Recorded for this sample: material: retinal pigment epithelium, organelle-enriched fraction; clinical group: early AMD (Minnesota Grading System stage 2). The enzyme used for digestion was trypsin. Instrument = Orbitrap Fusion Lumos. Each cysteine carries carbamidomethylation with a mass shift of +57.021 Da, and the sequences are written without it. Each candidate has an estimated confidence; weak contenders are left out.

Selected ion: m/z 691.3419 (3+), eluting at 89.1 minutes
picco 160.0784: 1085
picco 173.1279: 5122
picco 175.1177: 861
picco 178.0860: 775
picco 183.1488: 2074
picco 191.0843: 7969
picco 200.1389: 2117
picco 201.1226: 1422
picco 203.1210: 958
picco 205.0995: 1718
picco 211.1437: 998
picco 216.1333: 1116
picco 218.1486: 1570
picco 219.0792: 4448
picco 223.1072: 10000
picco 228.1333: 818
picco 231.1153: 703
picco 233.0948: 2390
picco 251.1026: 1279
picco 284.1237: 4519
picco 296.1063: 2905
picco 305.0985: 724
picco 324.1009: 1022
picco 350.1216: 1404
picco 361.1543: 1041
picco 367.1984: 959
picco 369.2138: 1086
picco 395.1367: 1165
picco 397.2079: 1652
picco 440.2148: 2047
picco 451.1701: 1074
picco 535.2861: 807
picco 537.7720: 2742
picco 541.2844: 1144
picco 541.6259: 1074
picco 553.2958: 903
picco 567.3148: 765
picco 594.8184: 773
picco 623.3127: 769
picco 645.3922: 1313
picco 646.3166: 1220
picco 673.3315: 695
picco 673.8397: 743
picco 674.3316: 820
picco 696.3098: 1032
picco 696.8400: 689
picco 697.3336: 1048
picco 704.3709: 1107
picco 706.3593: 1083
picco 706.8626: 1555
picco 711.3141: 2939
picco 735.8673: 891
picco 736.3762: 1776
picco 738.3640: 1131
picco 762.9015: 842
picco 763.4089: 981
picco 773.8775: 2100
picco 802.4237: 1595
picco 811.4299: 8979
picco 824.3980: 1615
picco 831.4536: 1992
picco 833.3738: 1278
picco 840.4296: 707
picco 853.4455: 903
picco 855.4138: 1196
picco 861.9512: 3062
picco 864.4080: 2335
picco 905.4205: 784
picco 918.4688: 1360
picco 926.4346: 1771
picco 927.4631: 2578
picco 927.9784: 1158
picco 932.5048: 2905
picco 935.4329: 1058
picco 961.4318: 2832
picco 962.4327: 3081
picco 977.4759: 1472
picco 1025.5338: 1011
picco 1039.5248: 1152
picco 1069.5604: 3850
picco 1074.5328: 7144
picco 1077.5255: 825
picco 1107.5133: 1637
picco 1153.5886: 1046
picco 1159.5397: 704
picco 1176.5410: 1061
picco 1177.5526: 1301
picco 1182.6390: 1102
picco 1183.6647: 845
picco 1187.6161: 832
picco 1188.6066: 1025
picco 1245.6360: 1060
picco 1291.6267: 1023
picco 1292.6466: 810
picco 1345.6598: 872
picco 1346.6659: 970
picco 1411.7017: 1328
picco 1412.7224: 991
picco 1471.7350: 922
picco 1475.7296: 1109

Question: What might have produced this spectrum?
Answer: SMMTPINDLHTADSLNLAK, probability 0.99

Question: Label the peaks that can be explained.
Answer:
- y15++, 811.4299
- a2+, 191.0843
- b2+, 219.0792
- y10+, 1069.5604
- y16++, 861.9512
- y9+, 932.5048
- y17++, 927.4631
- y2-H2O+, 200.1389
- int(PIND), 440.2148
- y8+, 831.4536
- y15-H2O++, 802.4237
- y2+, 218.1486
- y13++ 13C, 706.8626
- y2-NH3+, 201.1226
- b3+, 350.1216
- y17-H2O++, 918.4688
- y13+, 1411.7017
- y6+, 645.3922
- y11+, 1182.6390
- y13++, 706.3593
- b4+, 451.1701
- y14++ 13C, 763.4089
- int(PINDL), 553.2958
- y16-NH3++, 853.4455
- y14++, 762.9015
- y10++, 535.2861

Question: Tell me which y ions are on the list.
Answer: y2, y6, y8, y9, y10, y11, y13, y14, y15, y16 and y17.

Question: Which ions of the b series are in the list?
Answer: b2, b3 and b4.